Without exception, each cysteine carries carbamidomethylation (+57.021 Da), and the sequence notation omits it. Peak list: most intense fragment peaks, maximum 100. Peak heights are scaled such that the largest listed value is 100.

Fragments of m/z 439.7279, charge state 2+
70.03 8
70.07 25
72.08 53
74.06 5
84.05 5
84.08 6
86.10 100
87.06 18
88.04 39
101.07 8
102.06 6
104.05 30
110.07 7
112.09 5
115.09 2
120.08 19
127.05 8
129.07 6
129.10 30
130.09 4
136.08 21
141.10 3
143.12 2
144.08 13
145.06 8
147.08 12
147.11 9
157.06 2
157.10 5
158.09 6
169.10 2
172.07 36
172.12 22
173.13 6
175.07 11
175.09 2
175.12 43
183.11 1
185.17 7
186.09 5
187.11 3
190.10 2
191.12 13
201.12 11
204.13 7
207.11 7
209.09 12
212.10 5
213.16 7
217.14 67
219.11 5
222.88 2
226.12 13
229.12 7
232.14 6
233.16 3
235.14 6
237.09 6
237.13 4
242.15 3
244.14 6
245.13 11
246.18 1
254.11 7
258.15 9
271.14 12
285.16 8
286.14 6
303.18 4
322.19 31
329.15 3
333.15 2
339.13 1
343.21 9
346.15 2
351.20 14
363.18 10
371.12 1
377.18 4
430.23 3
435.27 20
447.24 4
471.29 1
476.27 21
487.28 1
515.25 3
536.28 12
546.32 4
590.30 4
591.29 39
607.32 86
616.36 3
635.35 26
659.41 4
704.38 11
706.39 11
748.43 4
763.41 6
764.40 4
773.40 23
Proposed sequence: SSIDLMGR
Match confidence: 90%
PTMs: none | Chemical formula: C35H63N11O13S | Theoretical neutral mass: 877.4328 Da | Matched intensity: 29% | Backbone bonds with an ion: 6 of 7 | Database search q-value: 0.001 | Protein: propanoyl-CoA C-acyltransferase (SMACR_08249, A0A8S8ZMG0) | Residues: 263-270 | Observed mass: 877.441 Da
Assignments: 86.10 [Imm-L/I], 88.04 [Imm-D], 104.05 [Imm-M], 112.09 [Imm-R-NH3], 147.08 [a2+], 157.06 [b2-H2O+], 158.09 [y1-NH3+], 175.07 [b2+], 175.12 [y1+], 232.14 [y2+], 346.15 [y3-NH3+], 363.18 [y3+], 476.27 [y4+], 591.29 [y5+], 704.38 [y6+], 773.40 [y7-H2O+]

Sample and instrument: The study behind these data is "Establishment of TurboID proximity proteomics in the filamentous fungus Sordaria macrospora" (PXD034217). The origin of the sample is Sordaria macrospora. Conditions of this sample: material: mycelium; medium: Sordaria Westergaard's medium with 50 nM biotin and 40 mg/L arginine; time: 4 days growth; treatment: biotin boost 10 µM, 30 min; extract: biotin affinity purification (Strep-Tactin). The digesting enzyme was trypsin. The instrument was Q Exactive HF. The peak lists were processed by MaxQuant, which moves fragments of known charge to their 1+ m/z.